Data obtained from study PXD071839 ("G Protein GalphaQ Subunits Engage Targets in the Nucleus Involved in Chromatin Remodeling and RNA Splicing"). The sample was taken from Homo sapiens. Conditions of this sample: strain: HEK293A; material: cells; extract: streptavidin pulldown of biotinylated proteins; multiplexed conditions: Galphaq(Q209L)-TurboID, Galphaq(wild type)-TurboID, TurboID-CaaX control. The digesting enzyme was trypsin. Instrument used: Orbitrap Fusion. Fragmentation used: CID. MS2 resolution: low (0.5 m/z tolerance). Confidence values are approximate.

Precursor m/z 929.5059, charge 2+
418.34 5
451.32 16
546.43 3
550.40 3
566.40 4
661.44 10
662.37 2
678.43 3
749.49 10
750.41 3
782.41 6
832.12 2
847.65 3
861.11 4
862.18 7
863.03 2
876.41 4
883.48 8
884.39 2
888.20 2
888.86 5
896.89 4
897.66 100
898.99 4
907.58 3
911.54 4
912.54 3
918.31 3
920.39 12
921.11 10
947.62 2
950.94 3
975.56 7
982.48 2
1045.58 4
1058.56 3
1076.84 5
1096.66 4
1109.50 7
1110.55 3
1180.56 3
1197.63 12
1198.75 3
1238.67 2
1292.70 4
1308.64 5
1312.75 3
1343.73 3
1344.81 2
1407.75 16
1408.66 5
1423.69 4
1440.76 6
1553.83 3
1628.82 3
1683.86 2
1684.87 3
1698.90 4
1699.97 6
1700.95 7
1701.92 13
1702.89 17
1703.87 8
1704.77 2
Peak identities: 451.32 is y1 +K(+304.21), 566.40 is y2 +D, 782.41 is y4 +SE, 883.48 is y5 +T, 982.48 is y6 +V, 1096.66 is y7 +N, 1197.63 is y8 +T, 1312.75 is y9 +D, 1440.76 is y10 +Q, 418.34 is b1 +(+304.21)-I, 546.43 is b2 +Q, 661.44 is b3 +D, 876.41 is b5 +TN, 975.56 is b6 +V, 1292.70 is b9 +TSE, 1407.75 is b10 +D, 678.43 is y3-17, 1180.56 is y8-17, 1423.69 is y10-17, 1058.56 is b7-18, 947.62 is a6, 920.39 is parent-18^2, 662.37 is b3 M+1, 884.39 is y5 M+1, 1198.75 is y8 M+1, 1408.66 is b10 M+1
Candidate sequences:
* (+304.21)-IQDTNVTSEDK(+304.21), very strong
Modified residues: a TMTpro tag on the N-terminus and a TMTpro tag on K11 | Elemental formula: C66[13C]14H134N16[15N]4O29 | Theoretical neutral mass: 1856.9977 Da | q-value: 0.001 | Protein match: HAUS augmin-like complex subunit 4 (HAUS4, Q9H6D7) | Protein positions: 99-109 | Measured neutral mass: 1856.997 Da | Order not fixed by the main ion series: S8-E9